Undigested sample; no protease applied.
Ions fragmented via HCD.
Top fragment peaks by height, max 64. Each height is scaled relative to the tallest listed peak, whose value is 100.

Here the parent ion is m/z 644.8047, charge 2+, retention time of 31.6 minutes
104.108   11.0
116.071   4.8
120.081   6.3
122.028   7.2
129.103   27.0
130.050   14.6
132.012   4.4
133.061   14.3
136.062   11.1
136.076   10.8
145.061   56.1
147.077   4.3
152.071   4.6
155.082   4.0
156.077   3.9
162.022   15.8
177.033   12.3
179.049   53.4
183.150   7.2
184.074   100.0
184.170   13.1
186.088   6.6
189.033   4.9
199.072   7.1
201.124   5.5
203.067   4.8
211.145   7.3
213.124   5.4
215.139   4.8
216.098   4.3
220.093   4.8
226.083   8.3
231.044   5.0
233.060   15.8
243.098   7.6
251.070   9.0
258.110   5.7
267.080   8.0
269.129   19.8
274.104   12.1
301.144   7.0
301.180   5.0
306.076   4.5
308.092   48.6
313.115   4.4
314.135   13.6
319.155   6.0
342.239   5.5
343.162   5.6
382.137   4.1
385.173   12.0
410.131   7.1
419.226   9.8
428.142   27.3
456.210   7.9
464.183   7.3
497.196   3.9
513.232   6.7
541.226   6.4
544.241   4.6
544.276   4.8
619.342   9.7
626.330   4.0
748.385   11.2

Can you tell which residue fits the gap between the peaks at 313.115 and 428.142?
The peaks are 115.027 apart, matching aspartate (D) with residue mass 115.027.

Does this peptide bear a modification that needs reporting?
Yes, the peptide is modified: cyclisation to pyroglutamate on the N-terminus.

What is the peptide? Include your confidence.
[Gln->pyro-Glu]-QNSDIESLKASN
Conf.: 99%

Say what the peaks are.
y1 (133.061) | y2-NH3 (203.067) | y2 (220.093) | b2 (226.083) | y3-NH3 (274.104) | b3 (313.115) | b4-H2O (410.131) | y4 (419.226) | b4 (428.142) | a5 (513.232) | b5 (541.226) | y6 (619.342) | y7 (748.385)

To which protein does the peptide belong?
Endoplasmic reticulum aminopeptidase 1 (Erap1, Q9EQH2), residues 21 to 32 (shared; other genes: 1).

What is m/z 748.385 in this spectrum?
The identity of the m/z 748.385 peak is y7: the last 7 residues (ESLKASN), charge 1+.

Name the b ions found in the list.
b2, b3, b4 and b5.